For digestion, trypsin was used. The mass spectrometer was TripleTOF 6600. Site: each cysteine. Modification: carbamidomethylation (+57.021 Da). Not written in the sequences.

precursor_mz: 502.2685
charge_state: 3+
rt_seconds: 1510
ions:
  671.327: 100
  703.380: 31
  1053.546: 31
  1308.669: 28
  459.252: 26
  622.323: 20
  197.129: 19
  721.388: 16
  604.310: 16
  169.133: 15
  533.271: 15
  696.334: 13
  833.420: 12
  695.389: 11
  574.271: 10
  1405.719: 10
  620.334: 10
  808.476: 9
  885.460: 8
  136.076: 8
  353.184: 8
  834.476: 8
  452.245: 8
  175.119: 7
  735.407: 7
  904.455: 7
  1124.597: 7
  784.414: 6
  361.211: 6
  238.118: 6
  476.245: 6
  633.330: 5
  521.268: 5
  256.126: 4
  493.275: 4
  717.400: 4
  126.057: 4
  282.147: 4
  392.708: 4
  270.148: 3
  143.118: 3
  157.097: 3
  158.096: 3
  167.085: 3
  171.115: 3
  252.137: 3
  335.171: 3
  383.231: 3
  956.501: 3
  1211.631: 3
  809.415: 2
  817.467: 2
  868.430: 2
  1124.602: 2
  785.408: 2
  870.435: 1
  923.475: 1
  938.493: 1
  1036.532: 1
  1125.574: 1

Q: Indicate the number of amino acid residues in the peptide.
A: Number of residues: 14.

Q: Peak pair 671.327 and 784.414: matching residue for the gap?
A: The separation is 113.087, consistent with leucine or isoleucine (L/I) at residue mass 113.084.

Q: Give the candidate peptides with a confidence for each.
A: VPPSAPATLPDFHR
Chance of being right: 0.99

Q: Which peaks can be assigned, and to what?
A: a2+ at 169.133; y1+ at 175.119; b2+ at 197.129; int(PPS) at 282.147; int(PPSA) at 353.184; int(PATL) at 383.231; y6++ at 392.708; b5+ at 452.245; y3+ at 459.252; y4+ at 574.271; b7+ at 620.334; y5+ at 671.327; b8-H2O+ at 703.380; b8+ at 721.388; y6+ at 784.414; b9+ at 834.476; y7-NH3+ at 868.430; y7+ at 885.460; y8-H2O+ at 938.493; y8+ at 956.501; y9-NH3+ at 1036.532; y9+ at 1053.546; y10+ at 1124.597; y11+ at 1211.631; y12+ at 1308.669; y13+ at 1405.719